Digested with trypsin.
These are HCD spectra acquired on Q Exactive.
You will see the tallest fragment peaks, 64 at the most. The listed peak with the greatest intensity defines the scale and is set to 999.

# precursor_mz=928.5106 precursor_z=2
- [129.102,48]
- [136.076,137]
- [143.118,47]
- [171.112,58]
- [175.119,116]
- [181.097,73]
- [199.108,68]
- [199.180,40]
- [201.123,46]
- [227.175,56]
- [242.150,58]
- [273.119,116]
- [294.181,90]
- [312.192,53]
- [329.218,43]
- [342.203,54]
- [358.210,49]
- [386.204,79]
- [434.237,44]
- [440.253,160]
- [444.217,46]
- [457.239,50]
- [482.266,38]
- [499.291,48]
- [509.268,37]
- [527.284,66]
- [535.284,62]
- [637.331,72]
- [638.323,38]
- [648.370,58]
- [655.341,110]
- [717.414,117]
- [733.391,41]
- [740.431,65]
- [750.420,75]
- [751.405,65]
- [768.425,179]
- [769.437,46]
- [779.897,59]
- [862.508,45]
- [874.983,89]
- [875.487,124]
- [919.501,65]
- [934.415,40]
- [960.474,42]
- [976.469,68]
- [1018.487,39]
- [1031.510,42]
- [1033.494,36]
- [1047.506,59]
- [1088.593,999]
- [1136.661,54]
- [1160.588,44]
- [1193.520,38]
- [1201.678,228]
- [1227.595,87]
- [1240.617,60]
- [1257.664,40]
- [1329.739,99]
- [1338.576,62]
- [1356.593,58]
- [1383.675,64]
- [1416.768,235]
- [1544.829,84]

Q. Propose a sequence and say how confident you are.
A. PTLQSQLPETLLTSTAR [secure]

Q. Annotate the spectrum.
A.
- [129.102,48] ?
- [136.076,137] ?
- [143.118,47] ?
- [171.112,58] a2+
- [175.119,116] y1+
- [181.097,73] b2-H2O+
- [199.108,68] b2+
- [199.180,40] LL-CO internal
- [201.123,46] ?
- [227.175,56] LL internal
- [242.150,58] LQ internal
- [273.119,116] ?
- [294.181,90] b3-H2O+
- [312.192,53] b3+
- [329.218,43] ?
- [342.203,54] ?
- [358.210,49] ?
- [386.204,79] ?
- [434.237,44] y4+
- [440.253,160] b4+
- [444.217,46] ?
- [457.239,50] LQSQ internal
- [482.266,38] ?
- [499.291,48] a5+
- [509.268,37] b5-H2O+
- [527.284,66] b5+
- [535.284,62] y5+
- [637.331,72] b6-H2O+
- [638.323,38] ?
- [648.370,58] y6+
- [655.341,110] b6+
- [717.414,117] ?
- [733.391,41] ?
- [740.431,65] a7+
- [750.420,75] b7-H2O+
- [751.405,65] b7-NH3+
- [768.425,179] b7+
- [769.437,46] ?
- [779.897,59] ?
- [862.508,45] y8+
- [874.983,89] ?
- [875.487,124] ?
- [919.501,65] precursor-H2O++
- [934.415,40] ?
- [960.474,42] ?
- [976.469,68] ?
- [1018.487,39] ?
- [1031.510,42] ?
- [1033.494,36] ?
- [1047.506,59] ?
- [1088.593,999] y10+
- [1136.661,54] ?
- [1160.588,44] ?
- [1193.520,38] ?
- [1201.678,228] y11+
- [1227.595,87] ?
- [1240.617,60] ?
- [1257.664,40] ?
- [1329.739,99] y12+
- [1338.576,62] ?
- [1356.593,58] ?
- [1383.675,64] ?
- [1416.768,235] y13+
- [1544.829,84] y14+

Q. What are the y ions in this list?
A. y1, y4, y5, y6, y8, y10, y11, y12, y13 and y14.

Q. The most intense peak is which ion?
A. The annotation at m/z 1088.593 is y10+, which stands for the last 10 residues (PETLLTSTAR), charge 1+.

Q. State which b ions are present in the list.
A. b2, b3, b4, b5, b6 and b7.